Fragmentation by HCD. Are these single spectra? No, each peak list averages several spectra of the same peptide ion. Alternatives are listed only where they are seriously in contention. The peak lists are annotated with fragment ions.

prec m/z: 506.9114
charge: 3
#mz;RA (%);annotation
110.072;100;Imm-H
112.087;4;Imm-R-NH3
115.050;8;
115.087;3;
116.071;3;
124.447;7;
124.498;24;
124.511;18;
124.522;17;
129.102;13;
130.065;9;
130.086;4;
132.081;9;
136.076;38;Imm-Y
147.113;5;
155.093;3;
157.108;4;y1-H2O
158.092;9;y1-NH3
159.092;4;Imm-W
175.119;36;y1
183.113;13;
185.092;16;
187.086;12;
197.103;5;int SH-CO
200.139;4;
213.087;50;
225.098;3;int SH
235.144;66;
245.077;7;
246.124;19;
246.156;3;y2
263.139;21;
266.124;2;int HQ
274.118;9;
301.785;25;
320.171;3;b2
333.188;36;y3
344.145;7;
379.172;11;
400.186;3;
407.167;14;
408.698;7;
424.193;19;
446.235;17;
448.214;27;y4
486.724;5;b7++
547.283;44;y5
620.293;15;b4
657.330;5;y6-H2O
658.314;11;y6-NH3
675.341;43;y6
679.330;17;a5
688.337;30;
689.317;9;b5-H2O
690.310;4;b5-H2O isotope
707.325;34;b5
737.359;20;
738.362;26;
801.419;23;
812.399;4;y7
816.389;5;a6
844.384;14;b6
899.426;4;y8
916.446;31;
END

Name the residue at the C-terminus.
Arginine, R.

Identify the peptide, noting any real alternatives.
RYWNSHQVDSAR
Conf.: 99%

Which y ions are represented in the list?
y1, y2, y3, y4, y5, y6, y7 and y8.

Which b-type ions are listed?
b2, b4, b5, b6 and b7.